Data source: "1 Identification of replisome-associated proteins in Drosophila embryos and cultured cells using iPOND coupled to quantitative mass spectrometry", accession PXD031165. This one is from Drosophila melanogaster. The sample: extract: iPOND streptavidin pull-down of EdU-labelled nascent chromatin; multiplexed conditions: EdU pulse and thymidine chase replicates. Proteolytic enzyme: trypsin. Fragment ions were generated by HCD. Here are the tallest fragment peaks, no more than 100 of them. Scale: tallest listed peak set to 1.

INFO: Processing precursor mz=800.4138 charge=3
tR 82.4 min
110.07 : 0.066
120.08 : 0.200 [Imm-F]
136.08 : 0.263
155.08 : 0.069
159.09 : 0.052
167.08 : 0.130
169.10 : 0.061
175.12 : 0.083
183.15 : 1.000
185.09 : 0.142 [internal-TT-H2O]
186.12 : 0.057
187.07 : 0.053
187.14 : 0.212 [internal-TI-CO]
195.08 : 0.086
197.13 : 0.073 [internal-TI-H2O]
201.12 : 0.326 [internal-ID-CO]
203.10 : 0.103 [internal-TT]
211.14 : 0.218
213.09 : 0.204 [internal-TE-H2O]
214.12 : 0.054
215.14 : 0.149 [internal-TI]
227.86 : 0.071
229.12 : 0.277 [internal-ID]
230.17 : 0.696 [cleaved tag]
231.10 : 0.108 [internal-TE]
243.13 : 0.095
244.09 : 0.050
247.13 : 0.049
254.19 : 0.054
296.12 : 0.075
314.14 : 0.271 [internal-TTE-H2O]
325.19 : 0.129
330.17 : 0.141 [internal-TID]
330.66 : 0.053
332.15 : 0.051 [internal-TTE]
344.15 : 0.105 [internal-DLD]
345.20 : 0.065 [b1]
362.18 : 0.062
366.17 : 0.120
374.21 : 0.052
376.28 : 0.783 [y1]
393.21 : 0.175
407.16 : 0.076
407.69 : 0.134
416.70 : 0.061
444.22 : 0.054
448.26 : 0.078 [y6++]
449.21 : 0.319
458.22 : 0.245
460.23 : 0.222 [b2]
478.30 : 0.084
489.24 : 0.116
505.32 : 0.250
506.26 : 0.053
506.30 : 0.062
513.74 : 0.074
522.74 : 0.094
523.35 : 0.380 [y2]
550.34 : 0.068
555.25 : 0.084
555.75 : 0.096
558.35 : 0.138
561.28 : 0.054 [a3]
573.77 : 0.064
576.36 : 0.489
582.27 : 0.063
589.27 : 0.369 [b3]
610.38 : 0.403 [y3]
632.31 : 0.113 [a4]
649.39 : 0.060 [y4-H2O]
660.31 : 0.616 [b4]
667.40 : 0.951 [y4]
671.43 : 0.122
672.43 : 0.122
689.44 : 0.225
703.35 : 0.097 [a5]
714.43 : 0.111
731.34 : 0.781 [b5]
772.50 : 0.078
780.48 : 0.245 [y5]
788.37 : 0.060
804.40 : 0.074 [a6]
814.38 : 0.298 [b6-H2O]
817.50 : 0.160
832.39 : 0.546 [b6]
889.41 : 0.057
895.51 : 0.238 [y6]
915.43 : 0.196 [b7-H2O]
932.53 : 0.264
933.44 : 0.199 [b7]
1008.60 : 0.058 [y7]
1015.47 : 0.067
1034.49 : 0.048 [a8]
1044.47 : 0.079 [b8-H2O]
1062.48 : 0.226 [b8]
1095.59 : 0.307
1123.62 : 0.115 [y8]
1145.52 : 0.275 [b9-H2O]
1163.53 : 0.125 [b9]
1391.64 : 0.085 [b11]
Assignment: [+229.1629]-DDEAATTETIDLDLGSFK[+229.1629] (confident)
Modifications: a TMT 6/10/11-plex tag on the N-terminus and a TMT 6/10/11-plex tag on K18 | Molecular formula: C98[13C]8H169N21[15N]2O39 | Calculated mass: 2398.2157 Da | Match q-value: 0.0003 | Observed mass: 2398.220 Da | Peptide ends: one end was not made by the enzyme | Order taken from the database: none